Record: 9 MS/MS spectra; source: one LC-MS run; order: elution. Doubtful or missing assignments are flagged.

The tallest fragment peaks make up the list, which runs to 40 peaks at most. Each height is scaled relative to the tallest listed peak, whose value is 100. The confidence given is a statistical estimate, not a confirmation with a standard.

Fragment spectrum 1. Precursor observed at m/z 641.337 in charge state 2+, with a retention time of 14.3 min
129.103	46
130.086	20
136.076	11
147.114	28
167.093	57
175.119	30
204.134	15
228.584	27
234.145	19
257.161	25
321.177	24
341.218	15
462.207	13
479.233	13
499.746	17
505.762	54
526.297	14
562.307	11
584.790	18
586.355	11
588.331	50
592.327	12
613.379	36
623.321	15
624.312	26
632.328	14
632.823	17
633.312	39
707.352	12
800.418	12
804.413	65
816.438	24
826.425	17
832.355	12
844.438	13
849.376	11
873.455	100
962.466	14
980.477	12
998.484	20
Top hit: no confident match

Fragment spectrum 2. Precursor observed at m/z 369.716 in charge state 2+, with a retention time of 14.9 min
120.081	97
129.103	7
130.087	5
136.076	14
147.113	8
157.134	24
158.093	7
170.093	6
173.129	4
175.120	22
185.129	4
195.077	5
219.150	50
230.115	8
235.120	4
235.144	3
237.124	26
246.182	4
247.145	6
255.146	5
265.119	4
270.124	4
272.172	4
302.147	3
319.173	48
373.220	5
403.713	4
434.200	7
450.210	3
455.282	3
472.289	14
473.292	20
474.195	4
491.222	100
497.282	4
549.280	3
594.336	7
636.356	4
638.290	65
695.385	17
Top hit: no peptide assigned

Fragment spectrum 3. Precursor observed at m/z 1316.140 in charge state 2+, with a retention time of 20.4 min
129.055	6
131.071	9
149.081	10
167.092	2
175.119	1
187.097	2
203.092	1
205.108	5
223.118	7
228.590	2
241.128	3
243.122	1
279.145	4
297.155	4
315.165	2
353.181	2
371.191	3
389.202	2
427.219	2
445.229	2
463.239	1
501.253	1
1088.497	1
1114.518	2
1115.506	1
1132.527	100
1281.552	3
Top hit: no confident match

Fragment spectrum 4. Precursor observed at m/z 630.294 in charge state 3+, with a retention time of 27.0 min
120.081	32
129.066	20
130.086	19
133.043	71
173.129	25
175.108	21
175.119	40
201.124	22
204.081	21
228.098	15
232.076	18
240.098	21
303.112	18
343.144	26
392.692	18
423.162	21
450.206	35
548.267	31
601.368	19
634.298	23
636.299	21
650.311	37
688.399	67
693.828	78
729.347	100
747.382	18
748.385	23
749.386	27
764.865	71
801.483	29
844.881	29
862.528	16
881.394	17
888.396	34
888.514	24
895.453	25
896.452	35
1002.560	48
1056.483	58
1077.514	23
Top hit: no reliable match

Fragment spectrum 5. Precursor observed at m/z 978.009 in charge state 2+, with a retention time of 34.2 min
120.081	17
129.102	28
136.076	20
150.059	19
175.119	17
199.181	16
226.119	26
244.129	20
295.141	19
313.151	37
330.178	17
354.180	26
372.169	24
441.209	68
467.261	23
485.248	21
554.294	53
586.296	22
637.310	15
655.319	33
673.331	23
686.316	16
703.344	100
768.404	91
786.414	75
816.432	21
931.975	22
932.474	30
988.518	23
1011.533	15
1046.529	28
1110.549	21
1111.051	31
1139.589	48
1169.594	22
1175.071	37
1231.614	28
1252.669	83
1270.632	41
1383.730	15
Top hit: no peptide assigned

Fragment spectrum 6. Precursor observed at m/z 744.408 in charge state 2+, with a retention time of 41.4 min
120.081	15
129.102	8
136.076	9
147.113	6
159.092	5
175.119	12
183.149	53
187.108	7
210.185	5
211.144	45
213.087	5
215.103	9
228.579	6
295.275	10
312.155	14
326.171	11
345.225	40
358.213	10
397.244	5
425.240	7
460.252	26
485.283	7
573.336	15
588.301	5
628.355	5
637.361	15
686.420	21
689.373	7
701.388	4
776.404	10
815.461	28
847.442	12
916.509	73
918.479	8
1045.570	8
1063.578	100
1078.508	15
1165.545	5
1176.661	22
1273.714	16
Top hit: no peptide assigned

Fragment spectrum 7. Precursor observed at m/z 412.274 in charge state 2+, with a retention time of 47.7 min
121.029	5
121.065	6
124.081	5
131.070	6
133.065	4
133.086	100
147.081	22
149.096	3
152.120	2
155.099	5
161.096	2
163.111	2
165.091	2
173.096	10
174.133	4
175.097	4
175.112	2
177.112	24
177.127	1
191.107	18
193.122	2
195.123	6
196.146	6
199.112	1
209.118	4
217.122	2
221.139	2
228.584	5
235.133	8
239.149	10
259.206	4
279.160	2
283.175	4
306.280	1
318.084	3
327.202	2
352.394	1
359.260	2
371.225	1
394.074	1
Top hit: unidentified

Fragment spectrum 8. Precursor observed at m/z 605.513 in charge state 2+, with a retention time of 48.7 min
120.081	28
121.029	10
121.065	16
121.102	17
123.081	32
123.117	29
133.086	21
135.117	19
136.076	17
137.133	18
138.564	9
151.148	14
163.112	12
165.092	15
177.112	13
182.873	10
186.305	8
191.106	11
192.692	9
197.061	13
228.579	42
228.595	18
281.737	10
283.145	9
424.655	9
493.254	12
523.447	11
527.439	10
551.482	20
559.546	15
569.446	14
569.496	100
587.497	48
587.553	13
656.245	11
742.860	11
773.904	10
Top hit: not identified

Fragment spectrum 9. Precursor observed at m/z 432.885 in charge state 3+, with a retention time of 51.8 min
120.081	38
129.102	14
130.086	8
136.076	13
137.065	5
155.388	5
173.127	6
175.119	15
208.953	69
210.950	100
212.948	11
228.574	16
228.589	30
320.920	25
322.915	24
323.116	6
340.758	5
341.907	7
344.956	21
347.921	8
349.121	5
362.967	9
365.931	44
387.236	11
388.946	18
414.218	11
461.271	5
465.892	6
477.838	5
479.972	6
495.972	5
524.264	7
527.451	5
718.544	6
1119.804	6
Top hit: unassigned

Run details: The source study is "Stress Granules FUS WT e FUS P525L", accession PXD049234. organism=Homo sapiens. The study characterises the protein content of stress granules in a neural human cell model carrying wild-type FUS or the ALS-linked FUS P525L mutant. Stress granules induced by arsenite were immunoprecipitated through GFP-tagged G3BP1, with beads-only controls, in triplicate. Experimental condition: material: stress granule immunoprecipitate; genotype: FUS wild type; treatment: anti-GFP pull-down (GFP-G3BP1); stress: sodium arsenite 0.5 mM. enzyme=trypsin. The spectra come from Orbitrap Exploris 480, and fragmentation was by HCD.